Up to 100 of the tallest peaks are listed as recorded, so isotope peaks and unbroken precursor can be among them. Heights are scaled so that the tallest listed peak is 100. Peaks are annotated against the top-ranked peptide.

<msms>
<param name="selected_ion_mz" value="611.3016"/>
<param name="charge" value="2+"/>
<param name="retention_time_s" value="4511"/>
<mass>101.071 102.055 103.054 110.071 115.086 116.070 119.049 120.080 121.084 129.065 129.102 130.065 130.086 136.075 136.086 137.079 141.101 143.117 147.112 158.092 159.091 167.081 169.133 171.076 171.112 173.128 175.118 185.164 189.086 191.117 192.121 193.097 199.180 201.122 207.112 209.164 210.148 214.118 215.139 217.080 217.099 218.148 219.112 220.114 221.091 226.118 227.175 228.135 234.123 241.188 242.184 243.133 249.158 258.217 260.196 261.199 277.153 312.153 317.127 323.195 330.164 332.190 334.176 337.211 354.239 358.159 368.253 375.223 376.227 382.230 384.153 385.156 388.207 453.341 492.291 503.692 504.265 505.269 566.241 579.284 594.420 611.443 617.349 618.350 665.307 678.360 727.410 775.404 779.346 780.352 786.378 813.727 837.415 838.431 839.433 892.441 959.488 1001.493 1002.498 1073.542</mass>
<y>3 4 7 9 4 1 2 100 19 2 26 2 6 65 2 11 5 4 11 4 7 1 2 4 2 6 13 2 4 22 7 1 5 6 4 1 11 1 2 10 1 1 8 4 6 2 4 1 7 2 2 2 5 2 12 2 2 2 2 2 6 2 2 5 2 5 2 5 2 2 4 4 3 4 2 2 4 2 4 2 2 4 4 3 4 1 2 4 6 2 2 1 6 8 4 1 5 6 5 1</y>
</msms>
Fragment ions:
147.112 → y1 +K
218.148 → y2 +A
332.190 → y3 +N
566.241 → y5 +CM
665.307 → y6 +V
779.346 → y7 +N
892.441 → y8 +L
217.080 → b2 +TD
330.164 → b3 +L
129.102 → y1-H2O
130.086 → y1-NH3
201.122 → y2-NH3
312.153 → b3-H2O
189.086 → a2
780.352 → y7 iso1
First choice: TDLLNVCMNAK
Estimated probability: 90%
Molecular formula: C50H88N14O17S2 | Theoretical neutral mass: 1220.5893 Da | Mass error: -0.6 ppm | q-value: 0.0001 | From protein: Folate receptor gamma (FOLR3, P41439) | Species: Homo sapiens | Residues the ladder does not order: T1-D2, C7-M8

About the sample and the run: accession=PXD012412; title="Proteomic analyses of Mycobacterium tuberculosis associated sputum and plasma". Species in the dataset: Mycobacterium tuberculosis and Homo sapiens. Peptides were generated by digestion with trypsin. Fragmentation by HCD; spectra measured on Q Exactive.